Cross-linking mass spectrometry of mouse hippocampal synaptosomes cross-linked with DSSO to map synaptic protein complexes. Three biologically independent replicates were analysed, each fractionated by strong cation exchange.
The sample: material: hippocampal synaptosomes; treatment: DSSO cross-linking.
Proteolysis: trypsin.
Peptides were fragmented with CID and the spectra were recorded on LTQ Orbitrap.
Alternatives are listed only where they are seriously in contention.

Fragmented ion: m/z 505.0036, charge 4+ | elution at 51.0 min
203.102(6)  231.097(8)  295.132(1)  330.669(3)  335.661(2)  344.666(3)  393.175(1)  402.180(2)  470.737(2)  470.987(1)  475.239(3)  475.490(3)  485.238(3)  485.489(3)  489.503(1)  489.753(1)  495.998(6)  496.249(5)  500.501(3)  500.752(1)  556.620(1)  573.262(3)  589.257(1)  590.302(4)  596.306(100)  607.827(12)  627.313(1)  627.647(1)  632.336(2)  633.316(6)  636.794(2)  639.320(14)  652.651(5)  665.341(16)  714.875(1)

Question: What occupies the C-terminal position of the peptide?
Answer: It is threonine (T).

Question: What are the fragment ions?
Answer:
203.102 a2
231.097 b2
295.132 b5++
335.661 b6-H2O++
344.666 b6++
393.175 b7-H2O++
402.180 b7++
500.501 p-H2O++++
500.752 p-NH3++++
589.257 b5
596.306 y15+++
607.827 y10++
632.336 y5
633.316 b16+++
636.794 b11++
639.320 y16+++
665.341 y11++
714.875 y12++

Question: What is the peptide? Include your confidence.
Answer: TESRDVDSRPEIQRLDT
Certainty: firm

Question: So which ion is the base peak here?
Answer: It is y15+++ at m/z 596.306: the last 15 residues (SRDVDSRPEIQRLDT), charge 3+.

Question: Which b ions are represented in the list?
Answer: b2, b5, b6, b7, b11 and b16.